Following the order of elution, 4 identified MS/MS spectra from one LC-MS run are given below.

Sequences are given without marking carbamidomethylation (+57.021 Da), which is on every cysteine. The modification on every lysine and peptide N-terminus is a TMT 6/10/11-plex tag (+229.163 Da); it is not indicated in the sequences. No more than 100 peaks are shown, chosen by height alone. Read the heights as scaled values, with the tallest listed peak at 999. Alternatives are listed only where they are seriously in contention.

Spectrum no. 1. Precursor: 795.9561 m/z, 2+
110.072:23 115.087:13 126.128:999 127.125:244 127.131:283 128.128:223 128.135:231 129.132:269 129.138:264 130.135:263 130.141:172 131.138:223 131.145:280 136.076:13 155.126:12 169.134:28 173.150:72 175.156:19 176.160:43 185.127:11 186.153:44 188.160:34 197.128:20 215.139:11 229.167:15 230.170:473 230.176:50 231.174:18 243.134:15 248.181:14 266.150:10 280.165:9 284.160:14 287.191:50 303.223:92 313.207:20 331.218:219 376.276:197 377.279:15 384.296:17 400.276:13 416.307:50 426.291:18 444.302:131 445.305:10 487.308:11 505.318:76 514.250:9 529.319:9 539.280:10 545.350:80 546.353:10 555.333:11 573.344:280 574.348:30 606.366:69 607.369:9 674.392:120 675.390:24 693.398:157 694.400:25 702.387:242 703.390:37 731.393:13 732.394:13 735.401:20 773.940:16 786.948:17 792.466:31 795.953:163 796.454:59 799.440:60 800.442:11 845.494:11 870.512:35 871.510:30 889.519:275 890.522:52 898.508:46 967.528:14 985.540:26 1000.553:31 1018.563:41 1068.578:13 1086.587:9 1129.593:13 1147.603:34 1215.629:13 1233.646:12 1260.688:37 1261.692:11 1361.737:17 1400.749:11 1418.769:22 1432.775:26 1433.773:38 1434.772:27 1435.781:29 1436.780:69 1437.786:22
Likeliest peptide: TLEEPVSTEK (confidence 0.99)
Modifications: only the fixed ones
Backbone bonds with an ion: 9 of 9
Species: Homo sapiens
Measured neutral mass: 1589.898 Da
Annotation: 126.128 tag reporter, 127.125 tag reporter, 127.131 tag reporter, 128.128 tag reporter, 128.135 tag reporter, 129.132 tag reporter, 129.138 tag reporter, 130.135 tag reporter, 130.141 tag reporter, 131.138 tag reporter, 131.145 tag reporter, 169.134 int PV-CO, 197.128 int PV, 215.139 int LE-CO, 230.170 cleaved tag, 231.174 cleaved tag 13C, 243.134 int LE, 266.150 int PVS-H2O, 284.160 int PVS, 303.223 a1, 331.218 b1, 376.276 y1, 377.279 y1 13C, 416.307 a2, 426.291 b2-H2O, 444.302 b2, 445.305 b2 13C, 487.308 y2-H2O, 505.318 y2, 514.250 int PVSTE, 545.350 a3, 546.353 a3 13C, 555.333 b3-H2O, 573.344 b3, 574.348 b3 13C, 606.366 y3, 607.369 y3 13C, 674.392 a4, 675.390 y4-H2O, 693.398 y4, 694.400 y4 13C, 702.387 b4, 703.390 b4 13C, 786.948 precursor-H2O^2, 792.466 y5, 795.953 precursor^2, 796.454 precursor^2 13C, 799.440 b5, 800.442 b5 13C, 870.512 a6, 871.510 a6 13C, 889.519 y6, 890.522 y6 13C, 898.508 b6, 967.528 b7-H2O, 985.540 b7, 1000.553 y7-H2O, 1018.563 y7, 1068.578 b8-H2O, 1086.587 b8, 1129.593 y8-H2O, 1147.603 y8, 1215.629 b9, 1260.688 y9, 1261.692 y9 13C

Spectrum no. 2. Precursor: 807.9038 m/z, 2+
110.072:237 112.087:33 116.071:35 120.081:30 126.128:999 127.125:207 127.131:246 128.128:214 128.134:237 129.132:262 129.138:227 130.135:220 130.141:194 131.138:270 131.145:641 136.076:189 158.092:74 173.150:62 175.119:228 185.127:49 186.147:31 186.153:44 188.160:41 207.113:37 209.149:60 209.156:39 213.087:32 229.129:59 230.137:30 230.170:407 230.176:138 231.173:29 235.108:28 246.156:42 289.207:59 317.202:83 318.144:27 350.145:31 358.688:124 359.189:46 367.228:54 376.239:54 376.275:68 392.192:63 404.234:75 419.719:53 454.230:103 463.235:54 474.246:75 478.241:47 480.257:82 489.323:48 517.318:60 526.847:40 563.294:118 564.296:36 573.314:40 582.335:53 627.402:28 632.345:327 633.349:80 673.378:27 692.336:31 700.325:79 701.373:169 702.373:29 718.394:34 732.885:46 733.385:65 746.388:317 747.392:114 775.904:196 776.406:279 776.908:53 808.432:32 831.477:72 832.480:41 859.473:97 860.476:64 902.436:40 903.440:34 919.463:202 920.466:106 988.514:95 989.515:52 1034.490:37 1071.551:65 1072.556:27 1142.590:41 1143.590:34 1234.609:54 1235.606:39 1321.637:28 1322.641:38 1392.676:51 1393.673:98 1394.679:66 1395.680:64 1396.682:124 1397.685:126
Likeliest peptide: SSLDNIEM[Oxidation]AYAR (confidence 0.99)
Modifications: oxidation on M8
Backbone bonds with an ion: 10 of 11
Species: Homo sapiens
Measured neutral mass: 1613.793 Da
Annotation: 112.087 imm. R-NH3, 126.128 tag reporter, 127.125 tag reporter, 127.131 tag reporter, 128.128 tag reporter, 128.134 tag reporter, 129.132 tag reporter, 129.138 tag reporter, 130.135 tag reporter, 130.141 tag reporter, 131.138 tag reporter, 131.145 tag reporter, 136.076 imm. Y, 158.092 y1-NH3, 175.119 y1, 229.129 y2-NH3, 230.170 cleaved tag, 231.173 cleaved tag 13C, 246.156 y2, 289.207 a1, 317.202 b1, 376.239 a2, 392.192 y3-NH3, 404.234 b2, 463.235 y4-NH3, 480.257 y4, 489.323 a3, 517.318 b3, 563.294 y5-CH4SO, 564.296 y5-CH4SO 13C, 632.345 b4, 633.349 b4 13C, 692.336 y6-CH4SO, 718.394 a5, 746.388 b5, 747.392 b5 13C, 775.904 precursor-CH4SO^2, 776.406 precursor-CH4SO^2 13C, 776.908 precursor-CH4SO^2 13C2, 831.477 a6, 832.480 a6 13C, 859.473 b6, 860.476 b6 13C, 919.463 y8-CH4SO, 920.466 y8-CH4SO 13C, 988.514 b7, 989.515 b7 13C, 1034.490 y9-CH4SO, 1071.551 b8-CH4SO, 1072.556 b8-CH4SO 13C, 1142.590 b9-CH4SO, 1143.590 b9-CH4SO 13C, 1234.609 y11-CH4SO, 1235.606 y11-CH4SO 13C

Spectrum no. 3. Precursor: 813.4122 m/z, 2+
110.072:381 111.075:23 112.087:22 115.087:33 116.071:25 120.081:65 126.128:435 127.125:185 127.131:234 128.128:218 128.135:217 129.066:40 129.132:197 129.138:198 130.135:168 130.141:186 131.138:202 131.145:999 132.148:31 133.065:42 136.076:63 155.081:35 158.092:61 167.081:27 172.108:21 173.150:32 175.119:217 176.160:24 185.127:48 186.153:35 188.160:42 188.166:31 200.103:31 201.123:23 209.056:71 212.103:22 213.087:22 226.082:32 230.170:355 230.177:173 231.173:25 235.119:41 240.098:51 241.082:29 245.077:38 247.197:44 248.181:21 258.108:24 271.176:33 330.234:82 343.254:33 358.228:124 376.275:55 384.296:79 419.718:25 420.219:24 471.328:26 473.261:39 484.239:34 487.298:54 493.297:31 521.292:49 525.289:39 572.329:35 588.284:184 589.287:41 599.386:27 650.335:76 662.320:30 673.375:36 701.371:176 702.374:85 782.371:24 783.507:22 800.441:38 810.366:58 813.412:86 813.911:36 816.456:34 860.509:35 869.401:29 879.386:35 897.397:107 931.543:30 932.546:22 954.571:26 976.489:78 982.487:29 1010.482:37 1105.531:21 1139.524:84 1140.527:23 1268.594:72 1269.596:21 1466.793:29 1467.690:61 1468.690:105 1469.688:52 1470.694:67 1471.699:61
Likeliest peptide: QYECSLEQALR (confidence 0.99)
Modifications: only the fixed ones
Backbone bonds with an ion: 8 of 10
Species: Homo sapiens
Measured neutral mass: 1624.810 Da
Annotation: 112.087 imm. R-NH3, 126.128 tag reporter, 127.125 tag reporter, 127.131 tag reporter, 128.128 tag reporter, 128.135 tag reporter, 129.132 tag reporter, 129.138 tag reporter, 130.135 tag reporter, 130.141 tag reporter, 131.138 tag reporter, 131.145 tag reporter, 132.148 tag reporter 13C, 136.076 imm. Y, 158.092 y1-NH3, 175.119 y1, 230.170 cleaved tag, 231.173 cleaved tag 13C, 271.176 y2-NH3, 330.234 a1, 358.228 b1, 487.298 y4, 493.297 a2, 521.292 b2, 650.335 b3, 782.371 a4, 810.366 b4, 813.412 precursor^2, 813.911 precursor^2 13C, 816.456 y7, 869.401 a5, 879.386 b5-H2O, 897.397 b5, 976.489 y8, 982.487 a6, 1010.482 b6, 1105.531 y9, 1139.524 b7, 1140.527 b7 13C, 1268.594 y10, 1269.596 y10 13C

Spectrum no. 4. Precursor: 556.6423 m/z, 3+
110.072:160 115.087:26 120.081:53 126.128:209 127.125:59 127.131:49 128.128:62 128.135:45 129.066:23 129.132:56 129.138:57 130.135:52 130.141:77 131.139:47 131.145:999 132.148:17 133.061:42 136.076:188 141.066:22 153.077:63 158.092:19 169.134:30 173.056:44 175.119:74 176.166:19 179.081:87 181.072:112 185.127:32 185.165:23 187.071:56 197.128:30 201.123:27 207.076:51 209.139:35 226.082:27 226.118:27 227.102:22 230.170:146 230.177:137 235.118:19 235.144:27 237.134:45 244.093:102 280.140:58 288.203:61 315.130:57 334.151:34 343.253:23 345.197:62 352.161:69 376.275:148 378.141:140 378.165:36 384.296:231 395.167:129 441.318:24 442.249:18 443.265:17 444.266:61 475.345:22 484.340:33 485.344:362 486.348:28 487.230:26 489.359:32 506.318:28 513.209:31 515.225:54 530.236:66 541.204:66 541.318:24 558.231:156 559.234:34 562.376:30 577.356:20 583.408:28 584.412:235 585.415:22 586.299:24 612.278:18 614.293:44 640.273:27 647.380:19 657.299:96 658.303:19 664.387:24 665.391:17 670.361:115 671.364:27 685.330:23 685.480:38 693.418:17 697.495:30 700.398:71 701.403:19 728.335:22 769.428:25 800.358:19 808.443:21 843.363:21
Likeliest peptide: DPVEVAQPSEVLR (confidence 0.90)
Modifications: only the fixed ones
Backbone bonds with an ion: 8 of 12
Species: Homo sapiens
Measured neutral mass: 1666.905 Da
Annotation: 126.128 tag reporter, 127.125 tag reporter, 127.131 tag reporter, 128.128 tag reporter, 128.135 tag reporter, 129.132 tag reporter, 129.138 tag reporter, 130.135 tag reporter, 130.141 tag reporter, 131.139 tag reporter, 131.145 tag reporter, 132.148 tag reporter 13C, 158.092 y1-NH3, 175.119 y1, 230.170 cleaved tag, 288.203 y2, 345.197 b1, 442.249 b2, 541.318 b3, 670.361 b4, 671.364 b4 13C, 700.398 y6, 701.403 y6 13C, 769.428 b5

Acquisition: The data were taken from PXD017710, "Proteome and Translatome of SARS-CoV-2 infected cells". The specimen is from Homo sapiens. Experimental condition: run type: fraction series; material: cells; fraction: 2. Protease for the digest: trypsin. The mass spectrometer used was Q Exactive HF, with HCD as the fragmentation method.